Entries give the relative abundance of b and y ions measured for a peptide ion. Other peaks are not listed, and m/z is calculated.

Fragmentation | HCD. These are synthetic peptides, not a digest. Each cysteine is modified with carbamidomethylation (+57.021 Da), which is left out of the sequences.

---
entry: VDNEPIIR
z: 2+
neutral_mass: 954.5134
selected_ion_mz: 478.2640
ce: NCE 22
productMz: [498.340, 741.425, 856.452, 215.103, 458.188, 627.382, 329.146, 175.119, 371.216, 428.730, 288.203, 781.409, 401.287, 249.674, 668.325, 555.241]
h: [100, 53, 43, 35, 24, 17, 12, 12, 10, 6, 5, 3, 2, 2, 1, 1]
assignment: ["y4", "y6", "y7", "b2", "b4", "y5", "b3", "y1", "y6²⁺", "y7²⁺", "y2", "b7", "y3", "y4²⁺", "b6", "b5"]

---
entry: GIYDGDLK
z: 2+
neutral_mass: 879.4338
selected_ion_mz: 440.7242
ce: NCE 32
productMz: [710.336, 260.197, 547.272, 432.245, 147.113, 171.113, 375.224, 355.671]
h: [100, 59, 40, 39, 22, 20, 5, 1]
assignment: ["y6", "y2", "y5", "y4", "y1", "b2", "y3", "y6²⁺"]

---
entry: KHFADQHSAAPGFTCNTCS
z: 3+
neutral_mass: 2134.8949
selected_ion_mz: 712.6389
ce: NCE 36
productMz: [266.081, 547.262, 624.299, 1093.517, 697.834, 511.744, 266.161, 828.373, 599.294, 476.225, 748.357, 432.709, 1022.480, 367.128, 106.050, 727.352, 864.411, 413.230, 885.394, 1043.392, 951.443, 595.789, 484.267, 481.171]
h: [100, 53, 46, 45, 36, 30, 26, 25, 22, 18, 18, 14, 13, 13, 12, 11, 9, 8, 6, 5, 5, 5, 4, 3]
assignment: ["y2", "b10²⁺", "b12²⁺", "b10", "b13²⁺", "b9²⁺", "b2", "b15²⁺", "b5", "b8²⁺", "b14²⁺", "b7²⁺", "b9", "y3", "y1", "b6", "b7", "b3", "b16²⁺", "y9", "b8", "b11²⁺", "b4", "y4"]

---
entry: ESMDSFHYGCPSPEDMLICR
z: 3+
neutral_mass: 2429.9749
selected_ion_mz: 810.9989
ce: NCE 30
productMz: [1033.480, 807.385, 517.244, 692.358, 936.428, 448.234, 561.318, 1217.565, 1214.424, 335.150, 1120.513, 175.119, 217.082, 834.309, 609.286, 1434.617, 1054.393, 867.873, 997.372, 1042.437, 1597.681, 1107.957, 984.924]
h: [100, 37, 34, 30, 21, 17, 16, 16, 13, 11, 11, 10, 7, 7, 7, 5, 5, 3, 3, 2, 2, 2, 2]
assignment: ["y8", "y6", "y8²⁺", "y5", "y7", "y3", "y4", "y10", "b10", "y2", "y9", "y1", "b2", "b7", "y10²⁺", "y12", "b9", "y14²⁺", "b8", "y17²⁺", "y13", "y18²⁺", "y16²⁺"]

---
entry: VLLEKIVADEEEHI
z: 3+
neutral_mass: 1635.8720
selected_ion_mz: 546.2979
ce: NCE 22
productMz: [712.867, 213.160, 769.409, 656.325, 842.353, 771.316, 591.804, 941.421, 696.465, 583.381, 527.246, 326.244, 386.161, 421.680, 795.534, 398.271, 1054.505, 398.203, 269.161, 471.214, 433.789, 555.824, 491.303, 132.102, 455.286, 866.571, 328.648, 348.736, 1182.600, 753.396]
h: [100, 23, 19, 12, 6, 5, 4, 3, 2, 2, 2, 2, 1, 1, 1, 1, 1, 1, 1, 1, 1, 1, 1, 1, 1, 1, 1, 1, 1, 1]
assignment: ["y12²⁺", "b2", "y13²⁺", "y11²⁺", "y7", "y6", "y10²⁺", "y8", "b6", "b5", "y4", "b3", "y6²⁺", "y7²⁺", "b7", "b7²⁺", "y9", "y3", "y2", "y8²⁺", "b8²⁺", "b10²⁺", "b9²⁺", "y1", "b4", "b8", "y5²⁺", "b6²⁺", "y10", "b13²⁺"]

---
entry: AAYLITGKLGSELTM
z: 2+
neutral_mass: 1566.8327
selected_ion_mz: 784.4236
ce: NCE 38
productMz: [306.145, 251.106, 419.229, 150.058, 1036.534, 143.081, 935.487, 1149.618, 532.313, 931.561, 750.370, 878.465, 633.361, 1204.657, 1262.702, 818.477, 690.382, 364.190]
h: [100, 30, 30, 20, 8, 6, 5, 4, 3, 3, 3, 2, 2, 2, 1, 1, 1, 1]
assignment: ["b3", "y2", "b4", "y1", "y10", "b2", "y9", "y11", "b5", "b9", "y7", "y8", "b6", "b12", "y12", "b8", "b7", "y3"]

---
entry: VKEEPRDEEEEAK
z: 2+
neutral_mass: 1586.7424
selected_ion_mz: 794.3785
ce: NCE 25
productMz: [218.150, 721.326, 1370.607, 1102.501, 1441.644, 680.797, 1112.522, 685.807, 347.193, 147.113, 551.754, 734.320, 983.479, 486.256, 476.235, 357.213]
h: [100, 99, 67, 44, 42, 29, 28, 27, 27, 27, 26, 23, 22, 18, 18, 18]
assignment: ["y2", "b12²⁺", "b11", "y9", "b12", "y11²⁺", "b9", "b11²⁺", "y3", "y1", "y9²⁺", "y6", "b8", "b4", "y4", "b3"]

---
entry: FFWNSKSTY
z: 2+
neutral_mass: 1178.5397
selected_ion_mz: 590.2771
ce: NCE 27
productMz: [885.410, 699.331, 295.144, 585.288, 182.081, 498.256, 1032.479, 443.209, 516.743, 283.129, 481.223, 682.298, 998.473, 897.425, 595.266, 370.161, 810.393, 499.740, 449.216]
h: [100, 42, 38, 24, 19, 12, 11, 10, 8, 6, 6, 6, 5, 4, 3, 2, 2, 1, 1]
assignment: ["y7", "y6", "b2", "y5", "y1", "y4", "y8", "y7²⁺", "y8²⁺", "y2", "b3", "b5", "b8", "b7", "b4", "y3", "b6", "b8²⁺", "b7²⁺"]

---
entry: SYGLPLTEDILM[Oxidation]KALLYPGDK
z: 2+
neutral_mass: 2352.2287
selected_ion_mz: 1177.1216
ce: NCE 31
productMz: [416.214, 308.124, 967.021, 579.277, 251.103, 692.361, 147.113, 805.445, 876.483, 1004.578, 1933.035, 319.161, 421.208, 861.953, 1722.898, 1264.697, 1774.966, 631.345, 262.140, 1151.613, 1621.851, 1052.074, 518.261, 1492.808, 1661.882, 1377.781, 1089.546, 976.462, 1938.029, 1349.666, 861.435]
h: [100, 62, 42, 31, 12, 9, 8, 7, 7, 7, 6, 6, 5, 5, 5, 5, 4, 4, 4, 3, 3, 3, 3, 3, 3, 3, 2, 2, 2, 2, 2]
assignment: ["y4", "b3", "y17²⁺", "y5", "b2", "y6", "y1", "y7", "y8", "y9", "y17", "y3", "b4", "y15²⁺", "y15", "y11", "b16", "b6", "y2", "y10", "y14", "y19²⁺", "b5", "y13", "b15", "y12", "b10", "b9", "b17", "b12", "b8"]

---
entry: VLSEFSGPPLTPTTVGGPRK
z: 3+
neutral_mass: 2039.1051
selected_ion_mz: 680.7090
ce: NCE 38
productMz: [912.526, 514.310, 714.426, 815.473, 817.409, 613.378, 1013.574, 456.767, 457.288, 147.113, 507.291, 1223.711, 1126.658, 213.160, 612.359, 300.192, 408.240, 1027.546, 307.193, 400.267]
h: [100, 35, 29, 21, 18, 16, 15, 15, 10, 7, 6, 6, 4, 3, 3, 3, 3, 2, 2, 1]
assignment: ["y9", "y5", "y7", "y8", "b8", "y6", "y10", "y9²⁺", "y4", "y1", "y10²⁺", "y12", "y11", "b2", "y12²⁺", "b3", "y8²⁺", "b10", "y6²⁺", "y3"]

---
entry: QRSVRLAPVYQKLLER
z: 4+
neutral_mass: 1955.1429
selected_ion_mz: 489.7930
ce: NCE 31
productMz: [504.309, 585.841, 530.330, 649.870, 417.246, 658.425, 406.248, 513.975, 175.119, 713.917, 304.162, 329.716, 786.483, 573.338, 475.277, 265.668, 476.281, 314.188, 454.775, 770.460, 594.684, 271.168, 551.670, 393.745, 558.002, 949.547, 627.369, 285.167, 382.561, 303.519, 608.856, 471.267, 665.398, 433.582, 370.730]
h: [100, 80, 77, 53, 49, 36, 24, 18, 16, 11, 9, 9, 8, 8, 4, 4, 3, 3, 3, 2, 2, 2, 2, 1, 1, 1, 1, 1, 1, 1, 1, 1, 1, 1, 1]
assignment: ["b9²⁺", "b10²⁺", "y4", "b11²⁺", "y3", "y5", "b7²⁺", "b13³⁺", "y1", "b12²⁺", "y2", "y5²⁺", "y6", "y9²⁺", "y7²⁺", "y4²⁺", "b12³⁺", "b5²⁺", "b8²⁺", "b13²⁺", "b15³⁺", "b7³⁺", "b14³⁺", "y6²⁺", "y14³⁺", "y7", "b5", "b2", "y9³⁺", "b8³⁺", "y10²⁺", "b4", "y11²⁺", "b11³⁺", "b6²⁺"]

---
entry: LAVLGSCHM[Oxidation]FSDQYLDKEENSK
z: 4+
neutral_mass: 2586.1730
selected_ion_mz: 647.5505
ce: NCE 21
productMz: [801.691, 730.974, 768.668, 185.128, 284.197, 825.370, 397.281, 711.967, 493.233, 985.459, 747.338, 627.304, 682.956, 367.688, 728.334, 454.302, 849.395, 629.612, 1095.957, 606.273, 943.915, 875.385, 147.113, 734.368, 962.479, 481.743, 477.230, 583.926, 348.188, 563.275, 566.768]
h: [100, 94, 80, 62, 39, 27, 10, 7, 5, 4, 4, 4, 3, 2, 2, 1, 1, 1, 1, 1, 1, 1, 1, 1, 1, 1, 1, 1, 1, 1, 1]
assignment: ["y20³⁺", "y18³⁺", "y19³⁺", "b2", "b3", "y21³⁺", "b4", "y17³⁺", "b9²⁺", "b9", "b19³⁺", "y10²⁺", "y16³⁺", "y6²⁺", "y12²⁺", "b5", "y7", "y15³⁺", "y18²⁺", "y5", "y15²⁺", "y14²⁺", "y1", "y6", "y8", "y8²⁺", "y4", "y14³⁺", "y3", "y9²⁺", "b10²⁺"]

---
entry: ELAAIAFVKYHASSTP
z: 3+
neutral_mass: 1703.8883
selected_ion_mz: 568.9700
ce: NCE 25
productMz: [116.071, 731.888, 660.851, 569.329, 696.370, 568.790, 604.309, 243.134, 217.118, 385.208, 795.420, 314.171, 701.380, 657.864, 890.437, 762.342, 989.505, 498.292, 744.896]
h: [100, 45, 22, 22, 19, 18, 14, 12, 6, 4, 3, 3, 2, 2, 2, 2, 1, 1, 1]
assignment: ["y1", "y14²⁺", "y12²⁺", "b6", "y13²⁺", "y10²⁺", "y11²⁺", "b2", "y2", "b4", "b15²⁺", "b3", "b13²⁺", "b12²⁺", "y8", "y7", "y9", "b5", "b14²⁺"]